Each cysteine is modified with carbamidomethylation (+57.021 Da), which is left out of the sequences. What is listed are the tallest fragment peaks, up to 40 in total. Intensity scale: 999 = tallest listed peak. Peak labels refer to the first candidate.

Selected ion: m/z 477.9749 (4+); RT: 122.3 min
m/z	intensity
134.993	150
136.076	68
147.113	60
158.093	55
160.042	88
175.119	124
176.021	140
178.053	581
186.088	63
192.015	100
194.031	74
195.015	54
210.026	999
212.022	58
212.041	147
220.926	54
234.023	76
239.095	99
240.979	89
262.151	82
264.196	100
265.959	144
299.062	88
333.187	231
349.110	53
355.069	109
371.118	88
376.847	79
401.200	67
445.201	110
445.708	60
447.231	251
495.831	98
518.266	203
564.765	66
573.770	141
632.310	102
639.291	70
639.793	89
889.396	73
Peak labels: y1 +R at 175.119, y2 +S at 262.151, y3 +A at 333.187, y4 +N at 447.231, y5 +A at 518.266, y6 +N at 632.310, b7 at 889.396, b7++ at 445.201, b9++ +KE at 573.770, b10++ +M at 639.291, y1-NH3 at 158.093, b9-H2O++ at 564.765, b10++ 13C at 639.793
What it could be:
  HRFEGFDKEMNANASR (99%)
Mods: none
Molecular formula: C80H121N27O26S
Calculated mass: 1907.8697 Da
Intensity explained: 30%
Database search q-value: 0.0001
Organism: Drosophila melanogaster

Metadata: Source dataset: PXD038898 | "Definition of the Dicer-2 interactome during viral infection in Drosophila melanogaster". Sample from Drosophila melanogaster. Conditions of this sample: material: whole adult flies; extract: anti-GFP immunoprecipitate. Peptides were generated by digestion with trypsin. Instrument = Q Exactive.